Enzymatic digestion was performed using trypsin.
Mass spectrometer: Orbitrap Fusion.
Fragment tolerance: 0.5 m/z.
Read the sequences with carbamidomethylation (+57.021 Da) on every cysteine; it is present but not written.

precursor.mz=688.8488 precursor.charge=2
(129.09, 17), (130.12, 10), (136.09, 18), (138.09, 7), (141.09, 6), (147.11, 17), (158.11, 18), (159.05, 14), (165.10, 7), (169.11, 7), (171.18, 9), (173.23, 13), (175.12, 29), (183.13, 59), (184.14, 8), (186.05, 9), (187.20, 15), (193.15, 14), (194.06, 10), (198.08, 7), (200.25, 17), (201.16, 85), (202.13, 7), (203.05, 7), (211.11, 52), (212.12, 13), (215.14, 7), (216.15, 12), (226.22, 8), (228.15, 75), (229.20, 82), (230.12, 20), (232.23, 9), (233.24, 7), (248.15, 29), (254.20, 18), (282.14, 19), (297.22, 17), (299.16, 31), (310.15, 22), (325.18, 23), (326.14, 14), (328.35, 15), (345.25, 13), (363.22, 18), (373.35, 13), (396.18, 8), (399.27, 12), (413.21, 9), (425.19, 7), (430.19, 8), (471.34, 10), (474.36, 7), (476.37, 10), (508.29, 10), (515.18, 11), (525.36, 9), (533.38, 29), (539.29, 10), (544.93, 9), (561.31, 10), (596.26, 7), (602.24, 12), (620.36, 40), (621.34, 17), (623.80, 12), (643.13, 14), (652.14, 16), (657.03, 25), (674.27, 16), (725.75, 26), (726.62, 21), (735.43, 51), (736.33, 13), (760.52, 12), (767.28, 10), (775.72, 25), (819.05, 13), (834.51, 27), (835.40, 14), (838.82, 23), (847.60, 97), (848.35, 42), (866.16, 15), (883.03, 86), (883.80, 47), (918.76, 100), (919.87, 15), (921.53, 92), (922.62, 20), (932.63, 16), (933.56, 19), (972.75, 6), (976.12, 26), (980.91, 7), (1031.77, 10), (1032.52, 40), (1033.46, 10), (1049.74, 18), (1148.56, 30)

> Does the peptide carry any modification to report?
None to report.

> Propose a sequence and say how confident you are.
1. EVVQSVDSGLDTK: near certain, 99%

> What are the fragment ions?
  147.11 y_1
  201.16 a_2
  211.11 b_2-H2O
  229.20 b_2
  248.15 y_2
  310.15 b_3-H2O
  328.35 b_3
  345.25 y_3-H2O
  363.22 y_3
  476.37 y_4
  525.36 b_5-H2O
  533.38 y_5
  620.36 y_6
  621.34 y_6 isotope
  735.43 y_7
  736.33 y_7 isotope
  834.51 y_8
  835.40 y_8 isotope
  921.53 y_9
  922.62 y_9 isotope
  1032.52 y_10-NH3
  1033.46 y_10-NH3 isotope
  1148.56 y_11